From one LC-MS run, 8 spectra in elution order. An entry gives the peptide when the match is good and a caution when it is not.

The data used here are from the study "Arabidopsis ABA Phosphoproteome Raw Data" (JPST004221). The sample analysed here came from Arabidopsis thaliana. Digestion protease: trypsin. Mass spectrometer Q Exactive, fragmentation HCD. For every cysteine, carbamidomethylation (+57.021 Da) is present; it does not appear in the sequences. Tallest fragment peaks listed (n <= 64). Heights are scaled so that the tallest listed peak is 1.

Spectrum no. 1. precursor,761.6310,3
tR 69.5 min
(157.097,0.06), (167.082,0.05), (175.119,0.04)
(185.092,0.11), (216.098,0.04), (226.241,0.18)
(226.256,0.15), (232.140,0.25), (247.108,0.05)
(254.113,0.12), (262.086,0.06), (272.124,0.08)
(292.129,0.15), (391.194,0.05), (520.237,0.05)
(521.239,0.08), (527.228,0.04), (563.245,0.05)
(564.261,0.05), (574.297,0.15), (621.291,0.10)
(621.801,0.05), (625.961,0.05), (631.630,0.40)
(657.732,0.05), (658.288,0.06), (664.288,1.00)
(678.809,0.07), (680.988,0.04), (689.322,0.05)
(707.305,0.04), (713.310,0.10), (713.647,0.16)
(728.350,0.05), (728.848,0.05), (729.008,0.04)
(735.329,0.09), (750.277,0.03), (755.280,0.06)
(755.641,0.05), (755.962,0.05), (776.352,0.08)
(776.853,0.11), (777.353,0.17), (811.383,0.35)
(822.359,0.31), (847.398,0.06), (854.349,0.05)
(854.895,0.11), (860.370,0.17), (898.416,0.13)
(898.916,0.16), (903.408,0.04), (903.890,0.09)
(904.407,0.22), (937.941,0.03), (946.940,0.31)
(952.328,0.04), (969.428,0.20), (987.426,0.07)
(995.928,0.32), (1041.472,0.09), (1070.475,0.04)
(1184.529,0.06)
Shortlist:
1) YNS[Phospho]NYMVM[Oxidation]NTFSNTESER - 98%
Mass error: +2.4 ppm
Explained intensity: 15%
Bonds covered: 10 of 17
Stretches of unproven order: Y1-V7, S16-E17
Peak identities:
175.119: y1
391.194: y3
520.237: y4
527.228: y9-NH3^2+
621.291: y5
707.305: y12-NH3^2+
735.329: y6
755.280: b6-H3PO4
822.359: y7
854.349: b7-H3PO4
952.328: b7
969.428: y8
1070.475: y9
1184.529: y10

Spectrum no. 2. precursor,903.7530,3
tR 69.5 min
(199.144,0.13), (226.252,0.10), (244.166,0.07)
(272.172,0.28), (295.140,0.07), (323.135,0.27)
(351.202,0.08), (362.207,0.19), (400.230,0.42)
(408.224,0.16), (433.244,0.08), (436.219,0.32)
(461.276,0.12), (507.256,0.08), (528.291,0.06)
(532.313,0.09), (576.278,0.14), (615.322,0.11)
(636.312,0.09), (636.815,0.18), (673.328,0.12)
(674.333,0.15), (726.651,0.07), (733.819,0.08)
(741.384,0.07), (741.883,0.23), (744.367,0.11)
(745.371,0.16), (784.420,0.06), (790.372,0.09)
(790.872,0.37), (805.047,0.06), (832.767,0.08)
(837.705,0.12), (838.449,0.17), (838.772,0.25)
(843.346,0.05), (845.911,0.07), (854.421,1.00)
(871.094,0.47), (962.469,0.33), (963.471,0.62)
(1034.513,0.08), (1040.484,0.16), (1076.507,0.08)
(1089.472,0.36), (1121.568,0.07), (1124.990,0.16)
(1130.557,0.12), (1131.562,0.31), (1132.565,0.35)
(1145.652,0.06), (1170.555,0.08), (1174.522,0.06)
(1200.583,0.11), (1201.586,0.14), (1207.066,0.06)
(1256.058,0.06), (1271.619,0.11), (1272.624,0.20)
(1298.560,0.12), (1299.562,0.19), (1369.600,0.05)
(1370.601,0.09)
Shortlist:
1) VVYVAPPRPPS[Phospho]PVREGSEEGSS[Phospho]PR - 70%
2) VVYVAPPRPPS[Phospho]PVREGSEEGS[Phospho]SPR - 10%
3) something else - 20%
Peak identities (first sequence):
199.144: b2
272.172: y2
362.207: b3
433.244: VYVA internal
461.276: b4
532.313: b5
733.819: y13^2+
837.705: y22^3+
871.094: prec-H3PO4^3+
1040.484: y19-H3PO4^2+
1089.472: y19^2+
1124.990: y20^2+
1145.652: b11-H3PO4
1170.555: b22-H3PO4^2+
1174.522: y21^2+
1207.066: y22-H3PO4^2+
1256.058: y22^2+

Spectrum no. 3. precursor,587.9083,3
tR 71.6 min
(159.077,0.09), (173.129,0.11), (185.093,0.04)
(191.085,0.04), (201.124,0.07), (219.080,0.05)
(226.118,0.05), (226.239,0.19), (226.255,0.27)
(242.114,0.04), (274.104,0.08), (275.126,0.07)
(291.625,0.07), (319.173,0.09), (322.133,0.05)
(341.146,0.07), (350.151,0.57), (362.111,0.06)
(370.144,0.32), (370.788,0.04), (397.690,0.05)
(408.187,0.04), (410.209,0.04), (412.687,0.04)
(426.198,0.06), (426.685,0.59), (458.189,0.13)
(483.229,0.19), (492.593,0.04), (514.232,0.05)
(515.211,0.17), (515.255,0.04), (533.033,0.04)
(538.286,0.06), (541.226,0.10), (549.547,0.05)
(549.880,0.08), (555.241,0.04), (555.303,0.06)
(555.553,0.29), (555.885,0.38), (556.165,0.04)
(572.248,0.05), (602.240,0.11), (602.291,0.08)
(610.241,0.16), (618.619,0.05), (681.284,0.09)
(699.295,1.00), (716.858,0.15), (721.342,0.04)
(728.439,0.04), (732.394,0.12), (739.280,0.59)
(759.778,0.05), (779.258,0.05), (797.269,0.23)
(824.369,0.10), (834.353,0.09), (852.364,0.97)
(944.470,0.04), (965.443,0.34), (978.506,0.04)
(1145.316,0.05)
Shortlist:
1) HHDGYELLPSGPSDS[Phospho]A - 65%
2) HHDGYELLPSGPS[Phospho]DSA - 30%
Peak identities (first sequence):
159.077: y2-H3PO4
185.093: PS internal
242.114: PSG internal
274.104: y3-H3PO4
275.126: b2
370.144: b6^2+
426.198: PSGPS internal
426.685: b7^2+
458.189: y5-H3PO4
483.229: b8^2+
515.211: y6-H3PO4
541.226: PSGPSD internal
556.165: y5
602.240: y7-H3PO4
610.241: b5
699.295: y8-H3PO4
739.280: b6
779.258: y8-H2O
797.269: y8
824.369: a7
834.353: b7-H2O
852.364: b7
965.443: b8

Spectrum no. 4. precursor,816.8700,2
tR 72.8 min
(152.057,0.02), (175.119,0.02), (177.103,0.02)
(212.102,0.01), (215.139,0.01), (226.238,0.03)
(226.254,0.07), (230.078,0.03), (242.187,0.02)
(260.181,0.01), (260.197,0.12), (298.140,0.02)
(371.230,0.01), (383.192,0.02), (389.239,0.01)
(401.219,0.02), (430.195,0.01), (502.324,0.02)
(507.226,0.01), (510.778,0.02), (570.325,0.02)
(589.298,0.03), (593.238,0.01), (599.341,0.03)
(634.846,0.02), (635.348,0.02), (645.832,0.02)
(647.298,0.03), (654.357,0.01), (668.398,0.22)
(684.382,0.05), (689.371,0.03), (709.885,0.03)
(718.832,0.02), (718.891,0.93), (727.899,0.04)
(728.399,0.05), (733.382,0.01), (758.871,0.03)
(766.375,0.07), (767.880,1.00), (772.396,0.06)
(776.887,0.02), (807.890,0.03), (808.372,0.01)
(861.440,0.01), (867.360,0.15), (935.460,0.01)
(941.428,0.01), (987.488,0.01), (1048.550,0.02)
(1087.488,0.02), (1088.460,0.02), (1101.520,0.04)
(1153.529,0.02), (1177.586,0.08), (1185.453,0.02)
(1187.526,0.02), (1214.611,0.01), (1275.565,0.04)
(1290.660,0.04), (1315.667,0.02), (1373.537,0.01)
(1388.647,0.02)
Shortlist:
1) S[Phospho]VELSRDPS[Phospho]LEIK - 99%
Mass error: +2.8 ppm
Explained intensity: 48%
Bonds covered: 4 of 12
Stretches of unproven order: S1-D7, P8-S9, I12-K13
Peak identities:
242.187: y2-H2O
260.197: y2
298.140: b3-H3PO4
371.230: y3-H2O
389.239: y3
502.324: y4
570.325: y10-H3PO4^2+
634.846: y11-H3PO4^2+
635.348: y11-H3PO4^2+ isotope
654.357: b6-H3PO4
668.398: y6-H3PO4
684.382: y12-H3PO4^2+
766.375: y6
767.880: prec-H3PO4^2+
867.360: b7
1275.565: b11-H3PO4
1373.537: b11
1388.647: b12-H3PO4

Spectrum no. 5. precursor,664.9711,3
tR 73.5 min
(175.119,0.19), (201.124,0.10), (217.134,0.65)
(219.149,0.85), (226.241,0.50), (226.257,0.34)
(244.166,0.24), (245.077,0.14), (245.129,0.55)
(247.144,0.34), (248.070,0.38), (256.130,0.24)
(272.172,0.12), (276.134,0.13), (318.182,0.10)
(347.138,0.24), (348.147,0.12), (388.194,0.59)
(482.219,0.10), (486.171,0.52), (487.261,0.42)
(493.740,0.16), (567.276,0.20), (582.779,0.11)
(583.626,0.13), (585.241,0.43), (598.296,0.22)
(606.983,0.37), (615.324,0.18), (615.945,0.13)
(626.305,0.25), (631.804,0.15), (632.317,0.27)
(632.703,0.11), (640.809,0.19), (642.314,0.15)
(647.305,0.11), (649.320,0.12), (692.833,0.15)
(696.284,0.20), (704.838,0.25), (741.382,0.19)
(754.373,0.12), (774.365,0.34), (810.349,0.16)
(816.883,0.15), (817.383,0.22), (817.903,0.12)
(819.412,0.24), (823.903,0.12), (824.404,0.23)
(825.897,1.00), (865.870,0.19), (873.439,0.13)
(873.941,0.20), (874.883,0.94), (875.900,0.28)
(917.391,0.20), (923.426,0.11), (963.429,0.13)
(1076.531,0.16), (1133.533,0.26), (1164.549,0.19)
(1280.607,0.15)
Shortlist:
1) FPPPHQDGSLGFQVGSS[Phospho]R - 70%
2) FPPPHQDGSLGFQVGS[Phospho]SR - 25%
Peak identities (first sequence):
175.119: y1
201.124: SL internal
217.134: a2
245.129: b2
276.134: FQ internal
318.182: LGF internal
348.147: y6-H2O^2+
388.194: y4-H3PO4
482.219: b9^2+
486.171: y4
487.261: y5-H3PO4
567.276: b11^2+
585.241: y5
615.324: y6-H3PO4
615.945: y17^3+
631.804: b12-H2O^2+
632.317: prec-H3PO4^3+
640.809: b12^2+
704.838: b13^2+
754.373: b14^2+
774.365: b15-NH3^2+
819.412: y8-H3PO4
825.897: y16-H3PO4^2+
874.883: y16^2+
917.391: y8
923.426: y17^2+
963.429: b9
1133.533: b11
1280.607: b12

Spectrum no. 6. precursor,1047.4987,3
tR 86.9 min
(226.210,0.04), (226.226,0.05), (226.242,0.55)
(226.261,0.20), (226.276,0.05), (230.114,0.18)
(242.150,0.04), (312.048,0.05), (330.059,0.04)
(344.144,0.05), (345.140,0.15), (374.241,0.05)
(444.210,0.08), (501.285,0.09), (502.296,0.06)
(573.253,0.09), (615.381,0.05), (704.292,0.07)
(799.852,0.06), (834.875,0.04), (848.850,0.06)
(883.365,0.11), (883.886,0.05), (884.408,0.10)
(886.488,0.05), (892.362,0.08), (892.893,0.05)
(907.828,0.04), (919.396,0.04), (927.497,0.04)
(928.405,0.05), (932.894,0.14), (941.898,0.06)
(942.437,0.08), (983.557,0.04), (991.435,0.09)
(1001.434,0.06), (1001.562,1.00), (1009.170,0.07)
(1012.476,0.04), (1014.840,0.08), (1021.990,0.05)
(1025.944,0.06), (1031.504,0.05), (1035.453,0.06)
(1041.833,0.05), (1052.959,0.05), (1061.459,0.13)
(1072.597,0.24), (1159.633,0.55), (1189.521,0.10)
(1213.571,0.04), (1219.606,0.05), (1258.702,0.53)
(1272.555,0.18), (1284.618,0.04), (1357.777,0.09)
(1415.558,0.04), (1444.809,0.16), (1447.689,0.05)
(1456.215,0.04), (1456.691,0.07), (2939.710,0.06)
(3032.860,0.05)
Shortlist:
1) TQDVEMKDNQT[Phospho]PTQSVVSAPTSTLQNLK - 95%
Mass error: -0.1 ppm
Explained intensity: 70%
Bonds covered: 16 of 27
Stretches of unproven order: T1-Q2, K7-N9, T11-Q14, P20-T23, N26-K28
Peak identities:
230.114: b2
242.150: LQ internal
344.144: DVE internal
345.140: b3
374.241: y3
444.210: b4
501.285: y9^2+
502.296: y4
573.253: b5
615.381: y5
704.292: b6
799.852: b14-H3PO4^2+
848.850: b14^2+
883.365: b15-H2O^2+
892.362: b15^2+
927.497: y18-H3PO4^2+
932.894: b16-H2O^2+
941.898: b16^2+
942.437: b17-H3PO4^2+
983.557: y9-H2O
991.435: b17^2+
1001.562: y9
1014.840: prec-H3PO4^3+
1025.944: b18-H2O^2+
1031.504: y19-H2O^2+
1041.833: prec-NH3^3+
1061.459: b9
1072.597: y10
1159.633: y11
1189.521: b10
1258.702: y12
1272.555: b11-H3PO4
1284.618: y23^2+
1357.777: y13
1444.809: y14
1447.689: y26-NH3^2+

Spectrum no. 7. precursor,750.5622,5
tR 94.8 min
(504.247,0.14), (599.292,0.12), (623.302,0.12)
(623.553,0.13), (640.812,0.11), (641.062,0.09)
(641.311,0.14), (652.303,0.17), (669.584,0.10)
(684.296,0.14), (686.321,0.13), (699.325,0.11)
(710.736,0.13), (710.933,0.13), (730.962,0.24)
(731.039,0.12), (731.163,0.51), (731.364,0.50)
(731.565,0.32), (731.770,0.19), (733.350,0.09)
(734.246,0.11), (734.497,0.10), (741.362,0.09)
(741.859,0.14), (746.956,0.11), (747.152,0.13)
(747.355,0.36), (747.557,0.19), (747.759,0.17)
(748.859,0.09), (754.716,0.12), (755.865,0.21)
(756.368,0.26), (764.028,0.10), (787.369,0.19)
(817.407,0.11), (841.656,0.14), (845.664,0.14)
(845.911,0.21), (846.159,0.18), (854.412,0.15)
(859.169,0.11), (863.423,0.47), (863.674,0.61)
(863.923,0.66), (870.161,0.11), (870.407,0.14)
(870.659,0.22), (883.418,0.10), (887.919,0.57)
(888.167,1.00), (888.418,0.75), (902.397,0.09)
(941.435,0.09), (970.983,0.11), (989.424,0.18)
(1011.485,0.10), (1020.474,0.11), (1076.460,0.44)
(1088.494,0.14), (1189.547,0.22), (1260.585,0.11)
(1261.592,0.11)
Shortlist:
1) S[Phospho]IADMIQRPHSAGNRPIAQDIHAISSDTSSEHAR - 80%
2) SIADMIQRPHS[Phospho]AGNRPIAQDIHAISSDTSSEHAR - 5%
Peak identities (first sequence):
504.247: y14^3+
599.292: y5
686.321: y6
699.325: y13^2+
730.962: prec-H3PO4^5+
731.039: y20^3+
731.163: prec-H3PO4^5+ isotope
731.364: prec-H3PO4^5+ 2nd isotope
731.565: prec-H3PO4^5+ 3rd isotope
741.362: b7-H3PO4
746.956: prec-H2O^5+
747.152: prec-NH3^5+
747.355: y14-NH3^2+
755.865: y14^2+
756.368: y14^2+ isotope
787.369: y7
902.397: y8
989.424: y9
1076.460: y10
1189.547: y11
1260.585: y12
1261.592: y12 isotope

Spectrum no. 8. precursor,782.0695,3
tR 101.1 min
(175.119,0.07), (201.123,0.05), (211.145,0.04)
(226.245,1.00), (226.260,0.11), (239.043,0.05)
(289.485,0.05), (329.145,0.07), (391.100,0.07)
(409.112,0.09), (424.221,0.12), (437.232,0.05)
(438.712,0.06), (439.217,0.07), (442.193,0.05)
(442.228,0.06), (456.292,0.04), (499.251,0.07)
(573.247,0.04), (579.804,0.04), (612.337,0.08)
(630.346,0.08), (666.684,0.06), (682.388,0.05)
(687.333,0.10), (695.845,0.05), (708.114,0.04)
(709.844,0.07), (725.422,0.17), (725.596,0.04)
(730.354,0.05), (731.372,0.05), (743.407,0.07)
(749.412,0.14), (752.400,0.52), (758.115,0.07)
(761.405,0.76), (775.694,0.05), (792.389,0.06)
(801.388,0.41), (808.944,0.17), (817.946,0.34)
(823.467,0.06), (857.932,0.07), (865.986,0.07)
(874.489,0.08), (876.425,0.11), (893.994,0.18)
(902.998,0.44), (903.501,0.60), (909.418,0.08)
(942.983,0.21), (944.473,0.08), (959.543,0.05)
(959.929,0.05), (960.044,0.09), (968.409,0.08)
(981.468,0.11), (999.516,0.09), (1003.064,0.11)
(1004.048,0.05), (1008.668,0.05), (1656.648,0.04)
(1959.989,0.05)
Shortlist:
1) S[Phospho]ATSLGLLPSPSISDRPEIPAR - 30%
2) SATSLGLLPS[Phospho]PSISDRPEIPAR - 25%
3) SATSLGLLPSPSIS[Phospho]DRPEIPAR - 15%
4) SATSLGLLPSPS[Phospho]ISDRPEIPAR - 15%
Peak identities (first sequence):
175.119: y1
201.123: SL internal
211.145: LP internal
239.043: b2
329.145: b4-H3PO4
409.112: b4-H2O
442.228: b5-H3PO4
456.292: y4
499.251: b6-H3PO4
612.337: b7-H3PO4
682.388: y6
725.422: b8-H3PO4
749.412: prec-H3PO4^3+
752.400: y14-H2O^2+
761.405: y14^2+
808.944: y15-H2O^2+
817.946: y15^2+
874.489: y16^2+
893.994: y17-H2O^2+
902.998: y17^2+
903.501: y17^2+ isotope
959.543: y18^2+
960.044: y18^2+ isotope
1003.064: y19^2+